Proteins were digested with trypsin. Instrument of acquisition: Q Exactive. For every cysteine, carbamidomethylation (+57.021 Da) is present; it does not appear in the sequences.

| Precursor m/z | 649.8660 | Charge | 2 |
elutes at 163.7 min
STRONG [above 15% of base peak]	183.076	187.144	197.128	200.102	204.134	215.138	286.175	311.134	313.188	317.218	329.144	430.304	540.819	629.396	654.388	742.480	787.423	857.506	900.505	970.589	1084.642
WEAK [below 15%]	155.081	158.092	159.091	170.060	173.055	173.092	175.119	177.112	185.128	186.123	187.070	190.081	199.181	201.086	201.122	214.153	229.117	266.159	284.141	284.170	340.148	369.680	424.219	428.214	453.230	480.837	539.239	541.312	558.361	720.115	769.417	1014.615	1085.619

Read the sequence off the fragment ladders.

Given a precursor m/z of 649.8660 and a charge of 2+, the neutral mass equals 1297.717 Da.

y ions: C-terminus first, starting mass water plus a proton (19.018):
y2 204.134: +185.116 = a gap consistent with G + K
y3 317.218: +113.084 = L/I
y4 430.304: +113.086 = L/I
y5 558.361: +128.057 = Q
y6 629.396: +71.035 = A
y7 742.480: +113.084 = L/I
y8 857.506: +115.026 = D
y9 970.589: +113.083 = L/I
Last y ion to whole peptide (MH+): 328.14 = a gap (residues unknown)

b ions: N-terminus first, starting mass one proton (1.007):
b2 201.086: +200.079 = a gap consistent with A + E
b3 329.144: +128.058 = Q

Partial sequence: (200.079 Da)QLDLAQLL(185.116 Da). L is written for L/I.

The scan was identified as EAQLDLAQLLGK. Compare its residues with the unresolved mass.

200.079 Da is EA, whose residues add up to 200.080.
185.116 Da is GK, whose residues add up to 185.116.
Calculated mass 1297.724 Da; observed 1297.717 Da.

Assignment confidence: confident, 99%
Fragment ions:
204.134: y2
317.218: y3
430.304: y4
558.361: y5
629.396: y6
742.480: y7
857.506: y8
970.589: y9
201.086: b2
329.144: b3
186.123: y2-18
540.819: y10-18(2+)
541.312: y10-17(2+)
183.076: b2-18
311.134: b3-18
424.219: b4-18
539.239: b5-18
173.092: a2
185.128: internal LA
200.102: internal AQ
201.122: internal LD-28
229.117: internal LD
313.188: internal AQL
428.214: internal AQLD